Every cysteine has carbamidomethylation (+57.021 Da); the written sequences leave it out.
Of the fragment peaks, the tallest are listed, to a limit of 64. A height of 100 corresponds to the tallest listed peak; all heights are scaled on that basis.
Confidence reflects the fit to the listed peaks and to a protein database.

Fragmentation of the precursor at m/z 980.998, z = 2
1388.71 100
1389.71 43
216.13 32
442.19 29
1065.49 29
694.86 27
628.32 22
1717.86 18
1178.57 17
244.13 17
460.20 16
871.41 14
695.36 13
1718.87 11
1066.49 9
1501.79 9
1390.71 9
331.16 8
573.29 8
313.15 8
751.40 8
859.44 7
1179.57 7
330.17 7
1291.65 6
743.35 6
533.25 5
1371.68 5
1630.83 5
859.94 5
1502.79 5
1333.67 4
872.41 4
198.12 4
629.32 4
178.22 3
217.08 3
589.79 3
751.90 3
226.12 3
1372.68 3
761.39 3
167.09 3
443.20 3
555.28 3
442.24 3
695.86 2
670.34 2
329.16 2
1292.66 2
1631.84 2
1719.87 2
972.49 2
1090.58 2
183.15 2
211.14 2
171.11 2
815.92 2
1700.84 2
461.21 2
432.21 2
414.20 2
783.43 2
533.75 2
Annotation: none made
First choice: unknown
Observed mass: 1959.981 Da

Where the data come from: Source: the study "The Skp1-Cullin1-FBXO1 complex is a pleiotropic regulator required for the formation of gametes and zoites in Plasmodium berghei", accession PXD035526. Organism of origin: Plasmodium berghei anka. Sample conditions: strain: ANKA; extract: anti-HA co-immunoprecipitation. Fragment tolerance: 0.5 m/z.